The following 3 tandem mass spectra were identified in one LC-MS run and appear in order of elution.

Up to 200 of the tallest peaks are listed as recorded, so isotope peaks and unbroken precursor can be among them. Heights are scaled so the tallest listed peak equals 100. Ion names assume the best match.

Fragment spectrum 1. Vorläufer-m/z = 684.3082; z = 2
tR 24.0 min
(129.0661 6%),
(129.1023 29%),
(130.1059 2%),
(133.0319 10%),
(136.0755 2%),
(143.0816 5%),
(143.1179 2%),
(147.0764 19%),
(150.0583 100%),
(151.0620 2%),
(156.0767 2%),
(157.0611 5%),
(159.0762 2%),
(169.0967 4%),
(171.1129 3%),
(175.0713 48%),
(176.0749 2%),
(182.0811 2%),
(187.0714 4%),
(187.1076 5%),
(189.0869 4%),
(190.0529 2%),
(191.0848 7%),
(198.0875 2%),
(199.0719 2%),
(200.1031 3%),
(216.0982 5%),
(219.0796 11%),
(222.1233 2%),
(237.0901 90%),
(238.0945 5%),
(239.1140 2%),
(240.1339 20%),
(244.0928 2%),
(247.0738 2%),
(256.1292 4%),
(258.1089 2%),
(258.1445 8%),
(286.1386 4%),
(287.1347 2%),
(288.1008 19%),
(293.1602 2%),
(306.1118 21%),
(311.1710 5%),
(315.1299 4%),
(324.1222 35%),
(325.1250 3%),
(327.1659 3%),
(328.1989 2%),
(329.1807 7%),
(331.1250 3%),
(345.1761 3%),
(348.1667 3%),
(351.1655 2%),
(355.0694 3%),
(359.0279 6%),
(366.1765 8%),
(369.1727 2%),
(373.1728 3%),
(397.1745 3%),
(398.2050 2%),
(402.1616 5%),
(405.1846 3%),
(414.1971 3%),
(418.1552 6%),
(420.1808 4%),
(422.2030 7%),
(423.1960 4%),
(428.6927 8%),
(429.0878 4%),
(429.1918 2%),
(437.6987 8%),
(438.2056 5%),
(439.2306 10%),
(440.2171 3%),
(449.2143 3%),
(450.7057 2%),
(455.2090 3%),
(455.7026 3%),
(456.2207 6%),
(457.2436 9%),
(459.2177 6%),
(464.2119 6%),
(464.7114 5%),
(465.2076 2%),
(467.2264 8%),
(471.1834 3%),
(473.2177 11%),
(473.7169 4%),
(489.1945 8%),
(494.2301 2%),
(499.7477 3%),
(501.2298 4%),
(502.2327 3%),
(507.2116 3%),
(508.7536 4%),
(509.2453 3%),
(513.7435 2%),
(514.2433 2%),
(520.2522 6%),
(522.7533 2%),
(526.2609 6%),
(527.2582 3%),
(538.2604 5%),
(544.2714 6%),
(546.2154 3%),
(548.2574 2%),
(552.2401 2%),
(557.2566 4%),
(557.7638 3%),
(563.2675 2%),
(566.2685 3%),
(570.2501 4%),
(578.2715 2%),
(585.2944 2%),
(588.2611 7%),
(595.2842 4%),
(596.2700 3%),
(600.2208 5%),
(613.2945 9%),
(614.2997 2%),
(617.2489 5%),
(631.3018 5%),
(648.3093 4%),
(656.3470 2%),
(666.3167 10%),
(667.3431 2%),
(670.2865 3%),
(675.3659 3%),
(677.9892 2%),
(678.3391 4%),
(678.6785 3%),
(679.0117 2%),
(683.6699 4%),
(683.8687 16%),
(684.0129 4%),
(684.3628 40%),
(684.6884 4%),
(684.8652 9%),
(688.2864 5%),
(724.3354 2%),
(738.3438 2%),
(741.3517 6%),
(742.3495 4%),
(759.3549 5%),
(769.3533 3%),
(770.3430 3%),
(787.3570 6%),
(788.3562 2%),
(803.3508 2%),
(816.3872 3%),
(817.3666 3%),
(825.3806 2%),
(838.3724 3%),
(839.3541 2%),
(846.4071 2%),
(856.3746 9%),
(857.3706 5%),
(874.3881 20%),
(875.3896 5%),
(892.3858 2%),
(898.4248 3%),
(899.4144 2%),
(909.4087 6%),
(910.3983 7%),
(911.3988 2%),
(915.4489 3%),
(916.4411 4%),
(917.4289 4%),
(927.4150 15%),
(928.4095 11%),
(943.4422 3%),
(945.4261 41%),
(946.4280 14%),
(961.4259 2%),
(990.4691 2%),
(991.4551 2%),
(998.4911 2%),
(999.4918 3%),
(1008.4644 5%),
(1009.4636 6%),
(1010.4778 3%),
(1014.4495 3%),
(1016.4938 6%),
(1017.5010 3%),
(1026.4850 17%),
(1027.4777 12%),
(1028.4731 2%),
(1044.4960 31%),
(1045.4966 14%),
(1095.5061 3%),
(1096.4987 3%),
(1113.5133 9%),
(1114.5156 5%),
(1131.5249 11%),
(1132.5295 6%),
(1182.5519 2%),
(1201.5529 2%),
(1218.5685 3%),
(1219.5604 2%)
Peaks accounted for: 143.12 -> internal AV-CO, 147.08 -> internal SS-CO, 150.06 -> y1, 151.06 -> y1 isotope, 157.06 -> internal SS-H2O, 159.08 -> internal DA-CO, 169.10 -> internal VS-H2O, 171.11 -> internal AV, 175.07 -> internal SS, 176.07 -> internal SS isotope, 187.07 -> internal DA, 187.11 -> internal VS, 198.09 -> internal QS-H2O, 200.10 -> internal AQ, 216.10 -> internal QS, 219.08 -> y2-H2O, 237.09 -> y2, 238.09 -> y2 isotope, 240.13 -> b2-H2O, 244.09 -> internal QD, 258.14 -> b2, 286.14 -> internal DAV, 287.13 -> internal AQS, 306.11 -> y3-H2O, 311.17 -> b3-H2O, 315.13 -> internal QDA, 324.12 -> y3, 325.13 -> y3 isotope, 328.20 -> internal KAQ, 329.18 -> b3, 331.13 -> internal SQD, 345.18 -> internal AVSS, 373.17 -> internal DAVS, 402.16 -> internal SQDA, 405.18 -> y4-H2O, 414.20 -> internal QDAV, 418.16 -> internal SSQD, 428.69 -> b8-H2O^2+, 429.19 -> b8-H2O^2+ isotope, 437.70 -> b8^2+, 439.23 -> b4-H2O, 440.22 -> b4-NH3, 457.24 -> b4, 464.21 -> b9-H2O^2+, 464.71 -> b9-H2O^2+ isotope, 473.22 -> b9^2+, 473.72 -> b9^2+ isotope, 494.23 -> y5, 513.74 -> b10-H2O^2+, 514.24 -> b10-NH3^2+, 522.75 -> b10^2+, 526.26 -> b5-H2O, 544.27 -> b5, 557.26 -> b11-H2O^2+, 566.27 -> b11^2+, 613.29 -> b6-H2O, 614.30 -> b6-H2O isotope, 631.30 -> b6, 741.35 -> b7-H2O, 742.35 -> b7-H2O isotope, 759.35 -> b7, 856.37 -> b8-H2O, 857.37 -> b8-H2O isotope, 874.39 -> b8, 875.39 -> b8 isotope, 917.43 -> a9, 927.42 -> b9-H2O, 945.43 -> b9, 946.43 -> b9 isotope, 1016.49 -> a10, 1017.50 -> a10 isotope, 1026.49 -> b10-H2O, 1044.50 -> b10, 1045.50 -> b10 isotope, 1113.51 -> b11-H2O, 1114.52 -> b11-H2O isotope, 1131.52 -> b11, 1132.53 -> b11 isotope, 1218.57 -> b12
Rank 1: EKAQSSQDAVSSM (confident, 99%)

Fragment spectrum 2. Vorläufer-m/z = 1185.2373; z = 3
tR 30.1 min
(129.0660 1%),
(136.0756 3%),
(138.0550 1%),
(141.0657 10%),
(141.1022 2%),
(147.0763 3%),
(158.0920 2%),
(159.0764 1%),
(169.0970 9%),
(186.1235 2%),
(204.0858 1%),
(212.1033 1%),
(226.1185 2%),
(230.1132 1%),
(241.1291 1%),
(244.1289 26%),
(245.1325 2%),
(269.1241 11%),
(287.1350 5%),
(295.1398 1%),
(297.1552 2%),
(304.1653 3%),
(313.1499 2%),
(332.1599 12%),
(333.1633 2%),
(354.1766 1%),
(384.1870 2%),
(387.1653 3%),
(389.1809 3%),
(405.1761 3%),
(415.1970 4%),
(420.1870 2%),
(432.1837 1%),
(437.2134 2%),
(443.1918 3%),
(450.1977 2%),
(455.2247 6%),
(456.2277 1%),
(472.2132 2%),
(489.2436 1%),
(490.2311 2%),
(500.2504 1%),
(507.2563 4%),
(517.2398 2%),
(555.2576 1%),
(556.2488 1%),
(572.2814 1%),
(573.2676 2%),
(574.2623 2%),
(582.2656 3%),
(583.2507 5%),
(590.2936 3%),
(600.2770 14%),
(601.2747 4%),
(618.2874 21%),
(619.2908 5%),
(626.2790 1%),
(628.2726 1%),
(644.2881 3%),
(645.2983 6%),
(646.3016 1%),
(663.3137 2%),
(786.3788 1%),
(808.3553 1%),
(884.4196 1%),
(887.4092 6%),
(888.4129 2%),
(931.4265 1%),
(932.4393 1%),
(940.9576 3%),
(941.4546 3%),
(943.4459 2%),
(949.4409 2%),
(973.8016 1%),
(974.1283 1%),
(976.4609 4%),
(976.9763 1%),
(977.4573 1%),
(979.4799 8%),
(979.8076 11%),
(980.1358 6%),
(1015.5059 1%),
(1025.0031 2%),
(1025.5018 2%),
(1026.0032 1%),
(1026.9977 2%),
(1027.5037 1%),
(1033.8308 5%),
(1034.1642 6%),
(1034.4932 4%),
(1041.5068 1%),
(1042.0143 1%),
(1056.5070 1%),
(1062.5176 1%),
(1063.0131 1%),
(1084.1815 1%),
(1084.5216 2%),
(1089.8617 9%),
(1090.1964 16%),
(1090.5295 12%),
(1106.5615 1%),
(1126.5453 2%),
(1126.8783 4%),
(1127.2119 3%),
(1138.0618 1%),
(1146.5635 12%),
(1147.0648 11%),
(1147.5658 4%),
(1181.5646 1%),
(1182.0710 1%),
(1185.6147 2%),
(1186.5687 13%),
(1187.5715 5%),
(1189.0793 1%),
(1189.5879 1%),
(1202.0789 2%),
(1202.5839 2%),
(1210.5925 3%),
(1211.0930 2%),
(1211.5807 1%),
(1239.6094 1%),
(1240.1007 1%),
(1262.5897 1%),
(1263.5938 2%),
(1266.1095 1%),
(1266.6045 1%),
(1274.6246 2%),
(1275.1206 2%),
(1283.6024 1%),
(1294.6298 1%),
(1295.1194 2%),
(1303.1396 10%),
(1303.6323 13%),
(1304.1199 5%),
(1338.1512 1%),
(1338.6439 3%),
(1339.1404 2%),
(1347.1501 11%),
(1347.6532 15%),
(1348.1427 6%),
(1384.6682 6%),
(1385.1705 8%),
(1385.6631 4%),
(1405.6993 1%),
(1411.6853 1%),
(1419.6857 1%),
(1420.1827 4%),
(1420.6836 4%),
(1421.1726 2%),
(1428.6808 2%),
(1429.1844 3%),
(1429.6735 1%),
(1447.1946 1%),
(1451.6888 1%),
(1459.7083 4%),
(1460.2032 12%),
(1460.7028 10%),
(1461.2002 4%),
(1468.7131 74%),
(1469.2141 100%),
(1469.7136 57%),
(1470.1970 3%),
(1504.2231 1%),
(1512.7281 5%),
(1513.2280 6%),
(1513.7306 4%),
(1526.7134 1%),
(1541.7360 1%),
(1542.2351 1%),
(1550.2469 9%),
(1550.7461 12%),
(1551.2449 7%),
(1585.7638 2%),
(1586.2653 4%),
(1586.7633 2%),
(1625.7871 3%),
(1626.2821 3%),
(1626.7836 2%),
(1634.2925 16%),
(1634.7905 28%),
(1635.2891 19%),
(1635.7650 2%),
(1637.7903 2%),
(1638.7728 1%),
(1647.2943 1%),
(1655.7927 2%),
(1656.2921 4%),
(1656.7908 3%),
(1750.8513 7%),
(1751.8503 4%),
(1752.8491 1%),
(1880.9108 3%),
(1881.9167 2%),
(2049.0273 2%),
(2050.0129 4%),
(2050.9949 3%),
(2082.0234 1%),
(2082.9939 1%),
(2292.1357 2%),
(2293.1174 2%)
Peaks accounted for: 129.07 -> y1-H2O, 136.08 -> imm Y, 141.07 -> b2-H2O, 141.10 -> internal PA-CO, 147.08 -> y1, 159.08 -> b2, 169.10 -> internal PA, 212.10 -> internal TQ-H2O, 226.12 -> y2-H2O, 230.11 -> internal TQ, 244.13 -> y2, 245.13 -> y2 isotope, 269.12 -> b3-H2O, 287.14 -> b3, 295.14 -> internal SQP-H2O, 297.16 -> internal QPA, 313.15 -> internal SQP, 332.16 -> internal PAY, 333.16 -> internal PAY isotope, 354.18 -> y3-H2O, 384.19 -> b4, 389.18 -> internal PAYG, 420.19 -> internal AYGQ, 437.21 -> b5-H2O, 455.22 -> b5, 456.23 -> b5 isotope, 500.25 -> internal PAYPA, 517.24 -> internal PAYGQ, 590.29 -> a6, 600.28 -> b6-H2O, 601.27 -> b6-H2O isotope, 618.29 -> b6, 619.29 -> b6 isotope, 644.29 -> internal PTETSQ, 645.30 -> internal PAYGQQ, 646.30 -> internal PAYGQQ isotope, 663.31 -> internal PAYPAY, 786.38 -> b8, 887.41 -> y8, 888.41 -> y8 isotope, 931.43 -> b9-H2O, 940.96 -> y17^2+, 941.45 -> y17^2+ isotope, 949.44 -> b9, 1015.51 -> y9, 1027.00 -> y19^2+, 1027.50 -> y19^2+ isotope, 1062.52 -> y20^2+, 1063.01 -> y20^2+ isotope, 1089.86 -> y31^3+, 1090.20 -> y31^3+ isotope, 1090.53 -> y31^3+ 2nd isotope, 1138.06 -> y22-NH3^2+, 1146.56 -> y22^2+, 1147.06 -> y22^2+ isotope, 1147.57 -> y22^2+ 2nd isotope, 1202.08 -> y23-NH3^2+, 1202.58 -> y23-NH3^2+ isotope, 1210.59 -> y23^2+, 1211.09 -> y23^2+ isotope, 1262.59 -> b12, 1263.59 -> b12 isotope, 1266.11 -> y24-NH3^2+, 1266.60 -> y24-NH3^2+ isotope, 1274.62 -> y24^2+, 1275.12 -> y24^2+ isotope, 1294.63 -> y25-NH3^2+, 1303.14 -> y25^2+, 1303.63 -> y25^2+ isotope, 1384.67 -> y26^2+, 1385.17 -> y26^2+ isotope, 1385.66 -> y26^2+ 2nd isotope, 1420.18 -> y27^2+, 1420.68 -> y27^2+ isotope, 1459.71 -> y28-H2O^2+, 1460.20 -> y28-NH3^2+, 1460.70 -> y28-NH3^2+ isotope, 1461.20 -> y28-NH3^2+ 2nd isotope, 1468.71 -> y28^2+, 1469.21 -> y28^2+ isotope, 1469.71 -> y28^2+ 2nd isotope, 1526.71 -> y14, 1541.74 -> y29-NH3^2+, 1542.24 -> y29-NH3^2+ isotope, 1550.25 -> y29^2+, 1550.75 -> y29^2+ isotope, 1551.24 -> y29^2+ 2nd isotope, 1585.76 -> y30^2+, 1586.27 -> y30^2+ isotope, 1586.76 -> y30^2+ 2nd isotope, 1625.79 -> y31-NH3^2+, 1626.28 -> y31-NH3^2+ isotope, 1626.78 -> y31-NH3^2+ 2nd isotope, 1634.29 -> y31^2+, 1634.79 -> y31^2+ isotope, 1635.29 -> y31^2+ 2nd isotope, 1655.79 -> b32^2+, 1656.29 -> b32^2+ isotope, 1656.79 -> b32^2+ 2nd isotope, 1880.91 -> y17, 1881.92 -> y17 isotope, 2292.14 -> y22
Rank 1: GTQPAYPAYGQQPAATAPTRPQDGNKPTETSQPQ (confident, 99%)

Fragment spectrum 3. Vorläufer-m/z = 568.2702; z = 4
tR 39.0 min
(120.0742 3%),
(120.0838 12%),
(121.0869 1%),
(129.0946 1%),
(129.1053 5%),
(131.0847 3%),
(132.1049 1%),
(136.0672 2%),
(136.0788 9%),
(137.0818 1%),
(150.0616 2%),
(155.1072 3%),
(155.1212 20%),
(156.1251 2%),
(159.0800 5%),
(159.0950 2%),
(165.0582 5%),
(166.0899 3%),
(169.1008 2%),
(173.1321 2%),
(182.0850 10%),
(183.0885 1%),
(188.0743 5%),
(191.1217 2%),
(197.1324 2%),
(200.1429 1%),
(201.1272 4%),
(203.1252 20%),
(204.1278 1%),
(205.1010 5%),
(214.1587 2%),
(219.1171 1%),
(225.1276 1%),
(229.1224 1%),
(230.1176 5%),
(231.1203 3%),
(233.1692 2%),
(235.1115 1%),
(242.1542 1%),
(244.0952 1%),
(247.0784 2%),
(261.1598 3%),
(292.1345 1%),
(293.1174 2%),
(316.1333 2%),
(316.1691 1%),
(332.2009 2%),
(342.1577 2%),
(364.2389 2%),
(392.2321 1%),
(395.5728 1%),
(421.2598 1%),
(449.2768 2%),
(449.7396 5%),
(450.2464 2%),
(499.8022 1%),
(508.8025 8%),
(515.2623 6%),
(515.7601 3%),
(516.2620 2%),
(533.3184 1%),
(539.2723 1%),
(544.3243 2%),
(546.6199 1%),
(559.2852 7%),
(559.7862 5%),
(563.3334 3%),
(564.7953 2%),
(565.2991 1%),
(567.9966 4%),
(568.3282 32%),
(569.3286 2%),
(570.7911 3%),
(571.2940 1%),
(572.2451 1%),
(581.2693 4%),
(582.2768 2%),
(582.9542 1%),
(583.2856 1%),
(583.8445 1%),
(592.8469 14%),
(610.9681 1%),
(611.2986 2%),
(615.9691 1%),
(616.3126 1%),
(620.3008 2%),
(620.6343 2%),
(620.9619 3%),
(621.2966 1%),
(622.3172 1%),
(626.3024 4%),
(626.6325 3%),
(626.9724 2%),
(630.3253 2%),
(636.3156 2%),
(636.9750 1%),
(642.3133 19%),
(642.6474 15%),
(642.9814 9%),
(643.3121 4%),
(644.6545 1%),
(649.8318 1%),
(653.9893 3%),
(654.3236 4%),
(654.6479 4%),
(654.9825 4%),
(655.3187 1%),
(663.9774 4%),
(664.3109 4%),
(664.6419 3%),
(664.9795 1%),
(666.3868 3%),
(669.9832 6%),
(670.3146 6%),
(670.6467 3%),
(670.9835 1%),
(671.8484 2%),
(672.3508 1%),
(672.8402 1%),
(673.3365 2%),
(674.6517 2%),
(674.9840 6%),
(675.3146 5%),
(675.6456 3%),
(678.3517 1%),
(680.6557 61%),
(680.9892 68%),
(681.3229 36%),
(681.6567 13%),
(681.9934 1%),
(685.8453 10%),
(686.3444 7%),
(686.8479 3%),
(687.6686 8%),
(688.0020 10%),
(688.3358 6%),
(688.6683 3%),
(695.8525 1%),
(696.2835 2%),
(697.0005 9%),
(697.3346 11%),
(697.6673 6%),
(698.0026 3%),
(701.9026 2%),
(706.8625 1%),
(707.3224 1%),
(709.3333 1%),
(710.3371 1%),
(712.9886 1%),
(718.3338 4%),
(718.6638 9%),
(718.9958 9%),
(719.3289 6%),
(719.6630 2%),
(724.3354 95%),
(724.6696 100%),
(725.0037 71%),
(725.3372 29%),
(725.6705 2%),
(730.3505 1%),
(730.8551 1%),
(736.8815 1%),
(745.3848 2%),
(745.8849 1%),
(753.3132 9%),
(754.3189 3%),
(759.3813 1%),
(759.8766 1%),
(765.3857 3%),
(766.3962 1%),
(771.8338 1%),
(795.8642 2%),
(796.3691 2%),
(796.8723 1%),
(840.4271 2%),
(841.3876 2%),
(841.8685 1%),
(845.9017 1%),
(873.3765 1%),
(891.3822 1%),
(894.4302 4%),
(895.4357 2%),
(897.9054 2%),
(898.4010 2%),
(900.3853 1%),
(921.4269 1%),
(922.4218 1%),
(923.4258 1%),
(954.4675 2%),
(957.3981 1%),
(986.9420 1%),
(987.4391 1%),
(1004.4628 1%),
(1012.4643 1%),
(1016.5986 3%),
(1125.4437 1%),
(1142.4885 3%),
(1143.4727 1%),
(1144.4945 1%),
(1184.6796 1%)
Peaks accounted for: 203.13 -> a2, 204.13 -> a2 isotope, 293.12 -> y2-H2O, 564.80 -> b9^2+, 565.30 -> b9^2+ isotope, 581.27 -> y4, 582.28 -> y4 isotope, 583.29 -> y4 2nd isotope, 615.97 -> b16^3+, 642.31 -> y16^3+, 642.65 -> y16^3+ isotope, 642.98 -> y16^3+ 2nd isotope, 643.31 -> y16^3+ 3rd isotope, 653.99 -> b17^3+, 654.32 -> b17^3+ isotope, 680.66 -> y17^3+, 680.99 -> y17^3+ isotope, 681.32 -> y17^3+ 2nd isotope, 681.66 -> y17^3+ 3rd isotope, 685.85 -> b12^2+, 686.34 -> b12^2+ isotope, 686.85 -> b12^2+ 2nd isotope, 697.00 -> b18^3+, 697.33 -> b18^3+ isotope, 697.67 -> b18^3+ 2nd isotope, 698.00 -> b18^3+ 3rd isotope, 724.34 -> y18^3+, 724.67 -> y18^3+ isotope, 725.00 -> y18^3+ 2nd isotope, 725.34 -> y18^3+ 3rd isotope, 753.31 -> y6, 754.32 -> y6 isotope, 759.38 -> b13^2+, 759.88 -> b13^2+ isotope, 771.83 -> y13^2+, 840.43 -> b7-NH3, 897.91 -> y15-NH3^2+, 898.40 -> y15-NH3^2+ isotope, 900.39 -> y7, 957.40 -> y8, 1125.44 -> y10-NH3, 1142.49 -> y10
Rank 1: VMDILRERDQGGFGDRNEY (confident, 99%)

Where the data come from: Organism: Homo sapiens. Sample details: strain: HEK 293T; extract: chymotrypsin digest. The digestion used chymotrypsin. Fragmentation was carried out by HCD, with Q Exactive as the instrument.